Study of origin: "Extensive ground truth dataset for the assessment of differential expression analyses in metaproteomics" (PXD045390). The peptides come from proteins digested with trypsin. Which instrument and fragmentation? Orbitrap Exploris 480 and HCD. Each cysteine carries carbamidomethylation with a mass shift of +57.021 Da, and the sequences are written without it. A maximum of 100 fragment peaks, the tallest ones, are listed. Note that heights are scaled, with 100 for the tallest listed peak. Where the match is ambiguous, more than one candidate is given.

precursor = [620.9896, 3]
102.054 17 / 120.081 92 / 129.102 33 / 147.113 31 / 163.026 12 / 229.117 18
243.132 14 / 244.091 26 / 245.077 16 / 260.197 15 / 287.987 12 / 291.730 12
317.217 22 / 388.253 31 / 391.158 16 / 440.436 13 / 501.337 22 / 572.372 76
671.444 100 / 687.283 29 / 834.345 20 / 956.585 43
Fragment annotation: a1 at 102.05, Imm-F at 120.08, y1-H2O at 129.10, y1 at 147.11, int DI at 229.12, int IE at 243.13, int AGD at 244.09, b2 at 245.08, y2 at 260.20, y3 at 317.22, y4 at 388.25, int FAGD at 391.16, y5 at 501.34, y6 at 572.37, y7 at 671.44, b6 at 687.28, b7 at 834.35, y10 at 956.59
ID: EDIEEAFAGDIVALAGLK
Confidence: 99%
PTMs: none; Precursor mass error: -2.5 ppm; Explained intensity: 93%; Cleavages seen: 11 of 17; Precursor neutral mass: 1859.947 Da